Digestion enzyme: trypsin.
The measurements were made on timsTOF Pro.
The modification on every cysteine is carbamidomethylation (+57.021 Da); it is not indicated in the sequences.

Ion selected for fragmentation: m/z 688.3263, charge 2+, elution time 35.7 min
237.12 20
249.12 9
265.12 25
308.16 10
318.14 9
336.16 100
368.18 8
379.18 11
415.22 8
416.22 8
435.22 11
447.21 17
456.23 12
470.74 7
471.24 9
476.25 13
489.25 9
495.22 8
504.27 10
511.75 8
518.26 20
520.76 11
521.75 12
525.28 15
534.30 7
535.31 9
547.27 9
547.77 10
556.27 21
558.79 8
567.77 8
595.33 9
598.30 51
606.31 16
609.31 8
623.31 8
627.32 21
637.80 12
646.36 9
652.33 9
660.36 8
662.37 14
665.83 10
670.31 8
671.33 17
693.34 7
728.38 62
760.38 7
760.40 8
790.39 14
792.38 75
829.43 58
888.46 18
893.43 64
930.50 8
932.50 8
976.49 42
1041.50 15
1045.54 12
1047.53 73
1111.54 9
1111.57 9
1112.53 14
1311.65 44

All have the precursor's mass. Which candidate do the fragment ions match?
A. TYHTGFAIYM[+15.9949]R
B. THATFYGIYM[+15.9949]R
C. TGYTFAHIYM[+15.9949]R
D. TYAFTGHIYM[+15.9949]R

D, peptide TYAFTGHIYM[+15.9949]R. Matched b and y ions per candidate: 5 for A, 2 for B, 3 for C and 10 for D.

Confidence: 99%
Peak annotations:
y4: 598.30
y5^2: 368.18
y6: 792.38
y7: 893.43
y8^2: 520.76
y9: 1111.54
y9^2: 556.27
y10^2: 637.80
b2: 265.12
b3: 336.16
y4-64: 534.30
y6-64: 728.38
y7-64: 829.43
y8-64: 976.49
y8-18^2: 511.75
y9-64: 1047.53
y9-18^2: 547.27
b3-18: 318.14
a2: 237.12
a3: 308.16
int GHIY: 471.24
y9-18^2 iso1: 547.77